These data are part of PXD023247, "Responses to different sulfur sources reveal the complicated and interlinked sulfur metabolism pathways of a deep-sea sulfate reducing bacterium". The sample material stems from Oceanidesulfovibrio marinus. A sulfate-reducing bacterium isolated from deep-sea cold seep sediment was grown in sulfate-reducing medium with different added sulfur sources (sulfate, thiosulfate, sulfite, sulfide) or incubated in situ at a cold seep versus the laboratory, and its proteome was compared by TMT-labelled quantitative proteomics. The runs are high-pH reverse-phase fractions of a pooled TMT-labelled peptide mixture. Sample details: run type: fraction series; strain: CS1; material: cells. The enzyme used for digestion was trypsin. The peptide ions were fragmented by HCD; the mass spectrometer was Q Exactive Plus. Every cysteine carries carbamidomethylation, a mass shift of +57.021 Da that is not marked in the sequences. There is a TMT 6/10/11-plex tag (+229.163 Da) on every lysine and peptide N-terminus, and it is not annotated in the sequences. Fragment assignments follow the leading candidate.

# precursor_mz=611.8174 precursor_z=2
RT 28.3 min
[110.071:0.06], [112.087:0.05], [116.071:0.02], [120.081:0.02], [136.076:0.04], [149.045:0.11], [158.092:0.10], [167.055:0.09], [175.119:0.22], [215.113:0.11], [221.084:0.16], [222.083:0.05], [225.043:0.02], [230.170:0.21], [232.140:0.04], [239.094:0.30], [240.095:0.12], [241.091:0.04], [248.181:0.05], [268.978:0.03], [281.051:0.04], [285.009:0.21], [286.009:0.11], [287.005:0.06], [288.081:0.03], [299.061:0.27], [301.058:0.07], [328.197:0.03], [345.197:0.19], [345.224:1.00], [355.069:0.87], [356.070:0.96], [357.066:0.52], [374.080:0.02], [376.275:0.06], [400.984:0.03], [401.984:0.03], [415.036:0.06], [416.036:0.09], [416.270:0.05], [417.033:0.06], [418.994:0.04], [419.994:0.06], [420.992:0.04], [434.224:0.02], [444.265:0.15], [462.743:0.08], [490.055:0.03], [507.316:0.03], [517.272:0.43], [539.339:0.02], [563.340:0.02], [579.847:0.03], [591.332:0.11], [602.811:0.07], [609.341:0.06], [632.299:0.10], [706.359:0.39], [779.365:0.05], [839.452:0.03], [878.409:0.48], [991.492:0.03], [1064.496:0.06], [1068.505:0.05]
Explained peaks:
mz,ion
175.119,y1 +R
232.140,y2 +G
345.224,y3 +I
517.272,y5 +GD
632.299,y6 +N[Deamidated]
779.365,y7 +F
345.197,b1 +D
444.265,b2 +V
591.332,b3 +F
706.359,b4 +N[Deamidated]
878.409,b6 +GD
991.492,b7 +I
158.092,y1-17
215.113,y2-17
328.197,y3-17
416.270,a2
563.340,a3
602.811,p-18^2+
288.081,int N[Deamidated]GD
112.087,imm R-17
120.081,imm F
230.170,intact tag
Top candidate: DVFN[Deamidated]GDIGR [99%]
Calculated monoisotopic mass: 1221.6193 Da
Mass error: +0.8 ppm
Bond coverage: 7 of 8
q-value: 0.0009
Protein: ATP-dependent RecD-like DNA helicase (DQK91_14530, A0A6P1ZDU4)
Taxon: Oceanidesulfovibrio marinus
Precursor neutral mass: 1221.620 Da